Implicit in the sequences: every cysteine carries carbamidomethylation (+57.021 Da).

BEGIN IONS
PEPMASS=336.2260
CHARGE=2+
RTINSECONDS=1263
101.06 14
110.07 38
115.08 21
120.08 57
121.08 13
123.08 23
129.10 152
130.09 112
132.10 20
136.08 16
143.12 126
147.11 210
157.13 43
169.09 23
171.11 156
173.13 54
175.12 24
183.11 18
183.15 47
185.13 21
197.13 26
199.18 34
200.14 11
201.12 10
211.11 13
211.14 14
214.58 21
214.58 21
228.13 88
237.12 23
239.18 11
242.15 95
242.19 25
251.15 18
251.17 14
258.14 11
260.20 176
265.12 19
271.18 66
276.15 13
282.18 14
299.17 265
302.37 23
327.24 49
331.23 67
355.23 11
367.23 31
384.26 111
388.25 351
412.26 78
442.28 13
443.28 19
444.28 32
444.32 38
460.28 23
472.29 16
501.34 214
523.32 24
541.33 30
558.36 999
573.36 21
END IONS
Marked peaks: [(147.11, "y1"), (260.20, "y2"), (331.23, "y3"), (388.25, "y4"), (501.34, "y5"), (251.17, "y5(2+)"), (558.36, "y6"), (171.11, "b2"), (412.26, "b5"), (129.10, "y1-H2O"), (130.09, "y1-NH3"), (242.19, "y2-H2O"), (541.33, "y6-NH3"), (143.12, "a2"), (384.26, "a5"), (157.13, "internal AI-CO"), (185.13, "internal AI"), (228.13, "internal GIG"), (242.15, "internal IGA"), (299.17, "internal GIGA"), (355.23, "internal IGAI")]
ID: LGIGAIK
Certainty: 0.99
Calculated monoisotopic mass: 670.4378 Da
Matched intensity: 77%
Order taken from the database: none

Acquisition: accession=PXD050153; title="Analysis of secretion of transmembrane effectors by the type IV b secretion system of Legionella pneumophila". The sample was obtained from Legionella pneumophila. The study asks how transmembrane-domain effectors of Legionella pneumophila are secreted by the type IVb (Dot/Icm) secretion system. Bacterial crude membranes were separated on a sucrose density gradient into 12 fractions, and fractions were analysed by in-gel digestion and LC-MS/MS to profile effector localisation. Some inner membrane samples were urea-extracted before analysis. The digesting enzyme was trypsin. MS/MS on Q Exactive, fragmentation by HCD.